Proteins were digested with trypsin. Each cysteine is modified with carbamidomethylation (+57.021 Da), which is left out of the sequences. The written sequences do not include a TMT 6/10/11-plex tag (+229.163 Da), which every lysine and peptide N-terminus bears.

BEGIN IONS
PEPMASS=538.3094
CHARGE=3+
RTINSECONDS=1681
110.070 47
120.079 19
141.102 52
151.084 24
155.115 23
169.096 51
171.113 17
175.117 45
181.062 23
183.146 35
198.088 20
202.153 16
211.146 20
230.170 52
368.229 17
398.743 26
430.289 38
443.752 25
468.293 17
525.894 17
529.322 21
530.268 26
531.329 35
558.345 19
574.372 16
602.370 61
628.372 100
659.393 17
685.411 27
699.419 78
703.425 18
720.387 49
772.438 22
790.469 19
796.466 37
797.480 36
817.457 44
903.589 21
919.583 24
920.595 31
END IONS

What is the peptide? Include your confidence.
  SITATNPAAATPIR | very strong

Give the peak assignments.
int. PA-CO at 141.102; int. PA at 169.096; y1 at 175.117; whole tag at 230.170; y3-NH3 at 368.229; y8^2 at 398.743; b2 at 430.289; y4-H2O at 468.293; b3 at 531.329; a4 at 574.372; b4 at 602.370; y6 at 628.372; b5-H2O at 685.411; y7 at 699.419; b5 at 703.425; y8 at 796.466; b6 at 817.457

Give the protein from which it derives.
Uncharacterized protein (HaLaN_30444, A0A6A0AGP1, Haematococcus lacustris), residues 2 to 15; it is shared, with other genes numbering 1.

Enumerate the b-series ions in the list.
b2, b3, b4, b5 and b6.

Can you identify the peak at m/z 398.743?
What appears at m/z 398.743 is y8^2, namely the last 8 residues (PAAATPIR), charge 2+.

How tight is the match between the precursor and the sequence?
A theoretical m/z of 538.3122 puts the error at -5.2 ppm.